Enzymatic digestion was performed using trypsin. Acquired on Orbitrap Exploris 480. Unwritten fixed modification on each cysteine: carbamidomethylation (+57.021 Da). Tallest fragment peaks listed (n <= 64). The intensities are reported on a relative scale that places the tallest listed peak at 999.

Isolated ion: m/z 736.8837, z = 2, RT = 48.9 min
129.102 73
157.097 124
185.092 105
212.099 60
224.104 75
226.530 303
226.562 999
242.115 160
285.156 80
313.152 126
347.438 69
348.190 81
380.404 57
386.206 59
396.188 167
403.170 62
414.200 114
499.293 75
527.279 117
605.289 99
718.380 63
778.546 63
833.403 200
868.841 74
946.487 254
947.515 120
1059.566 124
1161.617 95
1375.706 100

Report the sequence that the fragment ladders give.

For precursor m/z 736.8837 and charge 2+: neutral mass 1471.753 Da.

From the C-terminus, the y series, with water plus one proton (19.018) as its origin:
y(n) 348.190: +329.172 = a stretch of undetermined residues
y(n) 605.289: +257.099 = tentatively A + W, or C(+57.02) + P, or E + Q, order unknown
y(n) 718.380: +113.091 = L/I
y(n) 833.403: +115.023 = D
y(n) 946.487: +113.084 = L/I
y(n) 1059.566: +113.079 = L/I
y(n) 1375.706: +316.140 = tentatively C(+57.02) + R, order unknown
Going from the last y ion to the whole peptide (MH+): 97.05 = P

b series, N-terminal residue first, counted from a proton (1.007):
b2 185.092: +184.085 = tentatively P + S, order unknown
b3 242.115: +57.023 = G
b4 313.152: +71.037 = A
b5 414.200: +101.048 = T
b6 527.279: +113.079 = L/I

From b 185.092, y 1375.706 and the neutral mass: 87.03 = S

Reading, N- to C-terminus: PSGATLLDL(257.099 Da)(329.172 Da) (unresolved stretches are given as masses). Leu and Ile weigh the same, so both are written L.

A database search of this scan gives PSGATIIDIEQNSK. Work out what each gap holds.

- EQ: calculated 257.101, observed 257.099
- NSK: calculated 329.170, observed 329.172
Its calculated mass is 1471.752 Da, and the precursor gives 1471.753.

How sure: very strong
Peaks accounted for:
mz,ion
129.102,y1-H2O
157.097,a2
185.092,b2
224.104,b3-H2O
242.115,b3
285.156,a4
313.152,b4
348.190,y3
386.206,a5
396.188,b5-H2O
414.200,b5
527.279,b6
605.289,y5
718.380,y6
833.403,y7
946.487,y8
1059.566,y9
1375.706,y13